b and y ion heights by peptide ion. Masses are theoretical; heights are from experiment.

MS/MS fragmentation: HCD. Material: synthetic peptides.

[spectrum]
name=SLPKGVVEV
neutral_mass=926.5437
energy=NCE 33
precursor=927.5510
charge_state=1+
|| ProductMz || norm. int. || Annotation ||
|| 201.123 || 9 || b(2) ||
|| 247.129 || 6 || y(2) ||
|| 483.293 || 35 || b(5) ||
|| 582.361 || 59 || b(6) ||
|| 630.382 || 12 || y(6) ||
|| 681.429 || 22 || b(7) ||
|| 727.435 || 100 || y(7) ||
|| 810.472 || 11 || b(8) ||

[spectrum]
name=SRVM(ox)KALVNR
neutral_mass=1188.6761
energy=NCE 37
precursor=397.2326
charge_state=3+
|| ProductMz || norm. int. || Annotation ||
|| 175.119 || 100 || y(1) ||
|| 244.140 || 25 || b(2) ||
|| 251.161 || 1 || y(4)++ ||
|| 289.162 || 24 || y(2) ||
|| 343.209 || 20 || b(3) ||
|| 345.192 || 5 || b(6)++ ||
|| 350.727 || 1 || y(6)++ ||
|| 388.230 || 74 || y(3) ||
|| 490.244 || 15 || b(4) ||
|| 501.314 || 86 || y(4) ||
|| 572.352 || 48 || y(5) ||
|| 618.339 || 6 || b(5) ||
|| 689.376 || 3 || b(6) ||
|| 700.446 || 4 || y(6) ||

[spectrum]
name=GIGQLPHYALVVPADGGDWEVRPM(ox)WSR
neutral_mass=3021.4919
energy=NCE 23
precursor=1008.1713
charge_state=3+
|| ProductMz || norm. int. || Annotation ||
|| 171.113 || 13 || b(2) ||
|| 175.119 || 15 || y(1) ||
|| 356.193 || 36 || b(4) ||
|| 469.277 || 69 || b(5) ||
|| 474.248 || 20 || y(7)++ ||
|| 631.809 || 64 || y(9)++ ||
|| 703.389 || 19 || b(7) ||
|| 746.344 || 94 || y(12)++ ||
|| 866.452 || 49 || b(8) ||
|| 887.902 || 60 || y(15)++ ||
|| 1043.512 || 29 || y(18)++ ||
|| 1050.573 || 10 || b(10) ||
|| 1079.031 || 69 || y(19)++ ||
|| 1149.641 || 13 || b(11) ||
|| 1160.563 || 25 || y(20)++ ||
|| 1229.092 || 10 || y(21)++ ||
|| 1248.710 || 28 || b(12) ||
|| 1262.610 || 7 || y(9) ||
|| 1277.618 || 100 || y(22)++ ||
|| 1531.827 || 19 || b(15) ||
|| 1760.897 || 10 || b(18) ||

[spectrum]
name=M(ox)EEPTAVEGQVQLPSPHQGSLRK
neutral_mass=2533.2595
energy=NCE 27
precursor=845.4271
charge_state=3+
|| ProductMz || norm. int. || Annotation ||
|| 147.113 || 2 || y(1) ||
|| 277.085 || 25 || b(2) ||
|| 406.128 || 37 || b(3) ||
|| 461.764 || 2 || y(8)++ ||
|| 553.807 || 8 || y(10)++ ||
|| 560.352 || 1 || y(5) ||
|| 604.228 || 3 || b(5) ||
|| 610.349 || 3 || y(11)++ ||
|| 674.378 || 2 || y(12)++ ||
|| 675.265 || 2 || b(6) ||
|| 688.410 || 2 || y(6) ||
|| 723.912 || 3 || y(13)++ ||
|| 774.334 || 5 || b(7) ||
|| 816.452 || 11 || y(15)++ ||
|| 880.974 || 17 || y(16)++ ||
|| 922.522 || 3 || y(8) ||
|| 930.508 || 15 || y(17)++ ||
|| 966.026 || 9 || y(18)++ ||
|| 1016.550 || 5 || y(19)++ ||
|| 1065.077 || 100 || y(20)++ ||
|| 1088.456 || 2 || b(10) ||
|| 1106.607 || 15 || y(10) ||
|| 1129.598 || 15 || y(21)++ ||
|| 1187.525 || 2 || b(11) ||
|| 1194.119 || 4 || y(22)++ ||
|| 1194.584 || 3 || b(22)++ ||
|| 1347.749 || 2 || y(12) ||

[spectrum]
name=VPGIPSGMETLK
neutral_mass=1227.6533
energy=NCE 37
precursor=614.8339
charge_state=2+
|| ProductMz || norm. int. || Annotation ||
|| 147.113 || 6 || y(1) ||
|| 197.128 || 10 || b(2) ||
|| 254.150 || 41 || b(3) ||
|| 260.197 || 3 || y(2) ||
|| 361.245 || 7 || y(3) ||
|| 367.234 || 7 || b(4) ||
|| 431.721 || 11 || y(8)++ ||
|| 488.263 || 1 || y(9)++ ||
|| 490.287 || 5 || y(4) ||
|| 565.300 || 3 || y(11)++ ||
|| 621.328 || 2 || y(5) ||
|| 678.349 || 8 || y(6) ||
|| 739.381 || 1 || b(8) ||
|| 765.381 || 11 || y(7) ||
|| 862.434 || 100 || y(8) ||
|| 868.423 || 1 || b(9) ||
|| 975.518 || 3 || y(9) ||
|| 1032.539 || 10 || y(10) ||
|| 1129.592 || 3 || y(11) ||

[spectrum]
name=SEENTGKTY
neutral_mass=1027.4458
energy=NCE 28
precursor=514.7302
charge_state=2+
|| ProductMz || norm. int. || Annotation ||
|| 182.081 || 74 || y(1) ||
|| 217.082 || 100 || b(2) ||
|| 283.129 || 55 || y(2) ||
|| 346.124 || 14 || b(3) ||
|| 411.224 || 9 || y(3) ||
|| 468.245 || 28 || y(4) ||
|| 561.215 || 7 || b(5) ||
|| 569.293 || 25 || y(5) ||
|| 683.336 || 33 || y(6) ||
|| 812.378 || 71 || y(7) ||
|| 847.379 || 22 || b(8) ||

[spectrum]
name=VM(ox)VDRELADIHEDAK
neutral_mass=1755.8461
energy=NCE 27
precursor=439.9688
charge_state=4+
|| ProductMz || norm. int. || Annotation ||
|| 147.113 || 34 || y(1) ||
|| 167.092 || 4 || y(3)++ ||
|| 218.150 || 100 || y(2) ||
|| 247.111 || 18 || b(2) ||
|| 300.143 || 25 || y(5)++ ||
|| 300.147 || 25 || y(8)+++ ||
|| 333.177 || 4 || y(3) ||
|| 346.180 || 3 || b(3) ||
|| 356.685 || 78 || y(6)++ ||
|| 373.679 || 4 || b(6)++ ||
|| 414.198 || 4 || y(7)++ ||
|| 430.221 || 3 || b(7)++ ||
|| 432.552 || 3 || b(11)+++ ||
|| 432.890 || 8 || y(11)+++ ||
|| 449.717 || 7 || y(8)++ ||
|| 462.219 || 21 || y(4) ||
|| 471.232 || 10 || y(12)+++ ||
|| 475.566 || 3 || b(12)+++ ||
|| 504.255 || 70 || y(13)+++ ||
|| 506.259 || 3 || y(9)++ ||
|| 513.908 || 26 || b(13)+++ ||
|| 523.253 || 18 || b(9)++ ||
|| 553.267 || 60 || y(14)+++ ||
|| 599.278 || 27 || y(5) ||
|| 706.344 || 9 || y(12)++ ||
|| 746.350 || 3 || b(6) ||
|| 827.389 || 7 || y(7) ||
|| 859.434 || 2 || b(7) ||
|| 898.427 || 3 || y(8) ||
|| 1045.498 || 4 || b(9) ||

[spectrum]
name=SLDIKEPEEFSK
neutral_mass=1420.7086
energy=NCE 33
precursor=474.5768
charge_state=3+
|| ProductMz || norm. int. || Annotation ||
|| 147.113 || 12 || y(1) ||
|| 201.123 || 83 || b(2) ||
|| 234.145 || 19 || y(2) ||
|| 316.150 || 10 || b(3) ||
|| 368.679 || 8 || y(6)++ ||
|| 381.213 || 18 || y(3) ||
|| 429.234 || 1 || b(4) ||
|| 497.248 || 46 || y(8)++ ||
|| 510.256 || 15 || y(4) ||
|| 553.790 || 19 || y(9)++ ||
|| 611.304 || 35 || y(10)++ ||
|| 639.298 || 6 || y(5) ||
|| 667.846 || 4 || y(11)++ ||
|| 686.372 || 3 || b(6) ||
|| 736.351 || 100 || y(6) ||
|| 865.394 || 37 || y(7) ||
|| 993.489 || 23 || y(8) ||
|| 1041.510 || 1 || b(9) ||

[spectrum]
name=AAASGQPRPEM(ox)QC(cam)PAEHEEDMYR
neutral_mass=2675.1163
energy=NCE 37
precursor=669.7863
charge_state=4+
|| ProductMz || norm. int. || Annotation ||
|| 143.081 || 100 || b(2) ||
|| 175.119 || 22 || y(1) ||
|| 214.119 || 14 || b(3) ||
|| 235.115 || 2 || y(3)++ ||
|| 301.151 || 5 || b(4) ||
|| 338.182 || 6 || y(2) ||
|| 358.172 || 2 || b(5) ||
|| 469.223 || 36 || y(3) ||
|| 486.231 || 3 || b(6) ||
|| 490.201 || 34 || y(7)++ ||
|| 554.722 || 5 || y(8)++ ||
|| 584.250 || 13 || y(4) ||
|| 590.240 || 3 || y(9)++ ||
|| 638.767 || 30 || y(10)++ ||
|| 713.292 || 24 || y(5) ||
|| 718.782 || 3 || y(11)++ ||
|| 730.972 || 15 || y(17)+++ ||
|| 739.385 || 4 || b(8) ||
|| 792.665 || 7 || y(19)+++ ||
|| 821.676 || 7 || y(20)+++ ||
|| 842.335 || 41 || y(6) ||
|| 845.355 || 5 || y(21)+++ ||
|| 969.377 || 4 || y(15)++ ||
|| 979.394 || 40 || y(7) ||
|| 1095.954 || 2 || y(17)++ ||
|| 1108.436 || 17 || y(8) ||
|| 1179.474 || 12 || y(9) ||
|| 1276.526 || 36 || y(10) ||
|| 1436.557 || 2 || y(11) ||

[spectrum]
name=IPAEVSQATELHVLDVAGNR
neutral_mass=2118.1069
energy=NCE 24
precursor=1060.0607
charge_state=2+
|| ProductMz || norm. int. || Annotation ||
|| 175.119 || 34 || y(1) ||
|| 346.183 || 23 || y(3) ||
|| 411.224 || 35 || b(4) ||
|| 417.220 || 71 || y(4) ||
|| 510.292 || 56 || b(5) ||
|| 516.289 || 100 || y(5) ||
|| 631.316 || 34 || y(6) ||
|| 725.383 || 34 || b(7) ||
|| 744.400 || 72 || y(7) ||
|| 796.420 || 43 || b(8) ||
|| 805.418 || 32 || y(15)++ ||
|| 843.468 || 72 || y(8) ||
|| 854.952 || 36 || y(16)++ ||
|| 897.468 || 18 || b(9) ||
|| 954.992 || 37 || y(18)++ ||
|| 980.527 || 87 || y(9) ||
|| 1003.519 || 89 || y(19)++ ||
|| 1026.510 || 30 || b(10) ||
|| 1093.611 || 46 || y(10) ||
|| 1139.594 || 30 || b(11) ||
|| 1222.654 || 31 || y(11) ||
|| 1276.653 || 42 || b(12) ||
|| 1323.702 || 97 || y(12) ||
|| 1375.722 || 47 || b(13) ||
|| 1394.739 || 73 || y(13) ||
|| 1522.797 || 24 || y(14) ||
|| 1603.833 || 44 || b(15) ||
|| 1609.829 || 45 || y(15) ||

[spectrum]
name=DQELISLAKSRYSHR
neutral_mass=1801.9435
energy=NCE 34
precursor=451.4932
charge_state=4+
|| ProductMz || norm. int. || Annotation ||
|| 175.119 || 23 || y(1) ||
|| 244.093 || 14 || b(2) ||
|| 311.839 || 1 || y(7)+++ ||
|| 312.178 || 1 || y(2) ||
|| 335.518 || 3 || y(8)+++ ||
|| 359.691 || 1 || y(5)++ ||
|| 373.135 || 4 || b(3) ||
|| 373.212 || 4 || y(9)+++ ||
|| 399.210 || 1 || y(3) ||
|| 402.223 || 24 || y(10)+++ ||
|| 403.207 || 7 || y(6)++ ||
|| 439.918 || 14 || y(11)+++ ||
|| 467.254 || 14 || y(7)++ ||
|| 477.612 || 5 || y(12)+++ ||
|| 486.219 || 1 || b(4) ||
|| 502.773 || 44 || y(8)++ ||
|| 520.627 || 1 || y(13)+++ ||
|| 559.315 || 23 || y(9)++ ||
|| 562.273 || 1 || y(4) ||
|| 563.313 || 4 || y(14)+++ ||
|| 602.831 || 100 || y(10)++ ||
|| 659.373 || 32 || y(11)++ ||
|| 715.915 || 2 || y(12)++ ||
|| 746.394 || 1 || b(13)++ ||

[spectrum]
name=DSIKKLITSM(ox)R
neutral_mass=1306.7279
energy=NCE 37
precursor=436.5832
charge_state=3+
|| ProductMz || norm. int. || Annotation ||
|| 175.119 || 46 || y(1) ||
|| 203.066 || 23 || b(2) ||
|| 205.097 || 2 || y(3)++ ||
|| 255.621 || 4 || y(4)++ ||
|| 312.163 || 1 || y(5)++ ||
|| 316.150 || 5 || b(3) ||
|| 322.154 || 8 || y(2) ||
|| 343.216 || 8 || b(6)++ ||
|| 399.758 || 3 || b(7)++ ||
|| 409.186 || 47 || y(3) ||
|| 432.752 || 8 || y(7)++ ||
|| 444.245 || 4 || b(4) ||
|| 450.282 || 2 || b(8)++ ||
|| 496.800 || 11 || y(8)++ ||
|| 510.234 || 100 || y(4) ||
|| 572.340 || 18 || b(5) ||
|| 623.318 || 22 || y(5) ||
|| 685.424 || 24 || b(6) ||
|| 736.402 || 16 || y(6) ||
|| 864.497 || 7 || y(7) ||

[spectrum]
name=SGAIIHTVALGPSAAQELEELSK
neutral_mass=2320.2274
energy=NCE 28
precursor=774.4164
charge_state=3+
|| ProductMz || norm. int. || Annotation ||
|| 145.061 || 3 || b(2) ||
|| 147.113 || 11 || y(1) ||
|| 216.098 || 7 || b(3) ||
|| 234.145 || 40 || y(2) ||
|| 329.182 || 11 || b(4) ||
|| 347.229 || 18 || y(3) ||
|| 390.224 || 2 || b(8)++ ||
|| 425.743 || 8 || b(9)++ ||
|| 442.266 || 4 || b(5) ||
|| 476.271 || 31 || y(4) ||
|| 482.285 || 4 || b(10)++ ||
|| 488.253 || 8 || y(8)++ ||
|| 510.795 || 12 || b(11)++ ||
|| 523.772 || 6 || y(9)++ ||
|| 559.322 || 8 || b(12)++ ||
|| 579.325 || 15 || b(6) ||
|| 602.838 || 15 || b(13)++ ||
|| 605.314 || 32 || y(5) ||
|| 638.356 || 10 || b(14)++ ||
|| 651.333 || 100 || y(12)++ ||
|| 673.875 || 10 || b(15)++ ||
|| 679.844 || 47 || y(13)++ ||
|| 718.398 || 48 || y(6) ||
|| 736.386 || 9 || y(14)++ ||
|| 737.904 || 5 || b(16)++ ||
|| 779.441 || 28 || b(8) ||
|| 802.426 || 12 || b(17)++ ||
|| 847.441 || 62 || y(7) ||
|| 850.478 || 77 || b(9) ||
|| 858.968 || 2 || b(18)++ ||
|| 923.489 || 3 || b(19)++ ||
|| 940.492 || 4 || y(18)++ ||
|| 963.562 || 86 || b(10) ||
|| 975.499 || 58 || y(8) ||
|| 988.010 || 4 || b(20)++ ||
|| 1020.584 || 74 || b(11) ||
|| 1046.536 || 63 || y(9) ||
|| 1117.573 || 25 || y(10) ||
|| 1204.606 || 23 || y(11) ||
|| 1275.706 || 6 || b(14) ||
|| 1301.658 || 15 || y(12) ||
|| 1346.743 || 9 || b(15) ||
|| 1358.680 || 11 || y(13) ||

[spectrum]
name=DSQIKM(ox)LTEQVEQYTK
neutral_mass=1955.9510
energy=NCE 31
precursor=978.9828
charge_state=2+
|| ProductMz || norm. int. || Annotation ||
|| 147.113 || 22 || y(1) ||
|| 248.160 || 50 || y(2) ||
|| 331.125 || 100 || b(3) ||
|| 411.224 || 57 || y(3) ||
|| 444.209 || 62 || b(4) ||
|| 539.282 || 38 || y(4) ||
|| 572.304 || 6 || b(5) ||
|| 595.790 || 7 || b(10)++ ||
|| 668.325 || 50 || y(5) ||
|| 719.339 || 21 || b(6) ||
|| 757.382 || 33 || y(12)++ ||
|| 767.393 || 24 || y(6) ||
|| 813.924 || 11 || y(13)++ ||
|| 832.423 || 20 || b(7) ||
|| 895.452 || 31 || y(7) ||
|| 921.469 || 30 || y(15)++ ||
|| 933.471 || 7 || b(8) ||
|| 1024.495 || 36 || y(8) ||
|| 1125.542 || 74 || y(9) ||
|| 1190.572 || 8 || b(10) ||
|| 1238.626 || 57 || y(10) ||
|| 1289.641 || 7 || b(11) ||
|| 1385.662 || 44 || y(11) ||
|| 1513.757 || 26 || y(12) ||